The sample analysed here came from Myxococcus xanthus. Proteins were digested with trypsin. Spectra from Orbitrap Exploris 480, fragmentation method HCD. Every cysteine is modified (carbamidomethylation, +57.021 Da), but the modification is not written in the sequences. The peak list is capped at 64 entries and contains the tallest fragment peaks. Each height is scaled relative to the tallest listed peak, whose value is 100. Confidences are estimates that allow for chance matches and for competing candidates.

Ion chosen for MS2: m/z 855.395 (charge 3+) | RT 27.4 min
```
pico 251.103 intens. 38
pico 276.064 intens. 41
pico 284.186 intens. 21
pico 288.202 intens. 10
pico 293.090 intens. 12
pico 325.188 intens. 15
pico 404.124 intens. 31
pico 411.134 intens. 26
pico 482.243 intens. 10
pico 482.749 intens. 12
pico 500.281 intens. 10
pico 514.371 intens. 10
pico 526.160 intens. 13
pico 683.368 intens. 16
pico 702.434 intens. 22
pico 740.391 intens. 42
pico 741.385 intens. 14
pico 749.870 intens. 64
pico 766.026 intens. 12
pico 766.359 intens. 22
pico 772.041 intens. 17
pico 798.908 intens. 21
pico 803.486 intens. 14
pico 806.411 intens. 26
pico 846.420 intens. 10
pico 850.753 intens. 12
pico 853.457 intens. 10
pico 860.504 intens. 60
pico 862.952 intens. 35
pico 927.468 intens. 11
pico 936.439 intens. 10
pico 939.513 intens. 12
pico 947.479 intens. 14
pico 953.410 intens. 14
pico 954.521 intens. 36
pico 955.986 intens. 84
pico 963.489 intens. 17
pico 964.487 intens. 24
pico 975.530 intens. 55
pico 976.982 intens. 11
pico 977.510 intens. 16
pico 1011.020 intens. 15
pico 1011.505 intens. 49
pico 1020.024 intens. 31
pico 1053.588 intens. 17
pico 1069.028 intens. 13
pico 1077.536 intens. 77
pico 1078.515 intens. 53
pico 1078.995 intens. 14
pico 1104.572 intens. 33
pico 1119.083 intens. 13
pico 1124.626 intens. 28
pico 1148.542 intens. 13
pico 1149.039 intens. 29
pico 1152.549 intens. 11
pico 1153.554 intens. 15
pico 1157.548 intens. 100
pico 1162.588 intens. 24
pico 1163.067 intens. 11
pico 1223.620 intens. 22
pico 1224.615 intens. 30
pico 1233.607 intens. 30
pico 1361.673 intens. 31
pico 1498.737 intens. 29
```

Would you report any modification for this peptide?
Yes. Present: deamidation on N14.

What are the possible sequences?
SYCDQGELLHQEEN(+0.98)GTGMLLLR
Est. probability: 99%
Also possible: n/a

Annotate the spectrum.
* 251.103 = b2
* 276.064 = internal CD
* 288.202 = y2
* 404.124 = internal CDQ
* 411.134 = b3
* 514.371 = y4
* 526.160 = b4
* 702.434 = y6
* 749.870 = y13++
* 803.486 = y7
* 806.411 = y14++
* 860.504 = y8
* 862.952 = y15++
* 927.468 = y16++
* 947.479 = y17-NH3++
* 955.986 = y17++
* 975.530 = y9
* 1011.020 = y18-H2O++
* 1011.505 = y18-NH3++
* 1020.024 = y18++
* 1077.536 = y19++
* 1104.572 = y10
* 1148.542 = y20-H2O++
* 1149.039 = y20-NH3++
* 1157.548 = y20++
* 1233.607 = y11
* 1361.673 = y12
* 1498.737 = y13

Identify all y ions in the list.
y2, y4, y6, y7, y8, y9, y10, y11, y12, y13, y14, y15, y16, y17, y18, y19 and y20.

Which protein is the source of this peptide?
DUF2378 family protein (BHS09_03310, A0AAE6FWC2), residues 119 to 140; it is shared, with other genes numbering 1.